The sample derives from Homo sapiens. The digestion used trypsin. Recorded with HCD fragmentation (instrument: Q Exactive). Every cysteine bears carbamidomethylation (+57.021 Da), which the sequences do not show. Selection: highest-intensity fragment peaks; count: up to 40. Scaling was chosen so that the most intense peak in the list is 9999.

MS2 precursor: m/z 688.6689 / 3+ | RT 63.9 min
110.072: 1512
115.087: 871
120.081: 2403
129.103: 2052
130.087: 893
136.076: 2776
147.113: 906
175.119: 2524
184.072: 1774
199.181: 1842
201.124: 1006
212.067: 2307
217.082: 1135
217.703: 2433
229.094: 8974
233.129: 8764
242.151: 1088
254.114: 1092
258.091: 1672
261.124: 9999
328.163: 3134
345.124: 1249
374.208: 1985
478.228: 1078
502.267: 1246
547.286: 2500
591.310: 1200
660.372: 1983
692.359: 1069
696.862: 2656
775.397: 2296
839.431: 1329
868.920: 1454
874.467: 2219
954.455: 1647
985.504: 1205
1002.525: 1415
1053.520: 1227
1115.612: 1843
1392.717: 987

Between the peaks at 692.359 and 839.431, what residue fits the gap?
Difference 147.072, in line with phenylalanine (F) (residue mass 147.068).

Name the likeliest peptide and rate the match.
NNVPCSPK[GG]VDFTLSSER
Estimated probability: 0.99
Other possibilities: none

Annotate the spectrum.
175.12 y1, 478.23 y4, 591.31 y5, 692.36 y6, 839.43 y7, 954.46 y8, 1053.52 y9, 1392.72 y11, 696.86 y11^2+, 868.92 y14^2+, 229.09 b2, 328.16 b3, 212.07 b2-17, 345.12 PCS internal, 120.08 imm F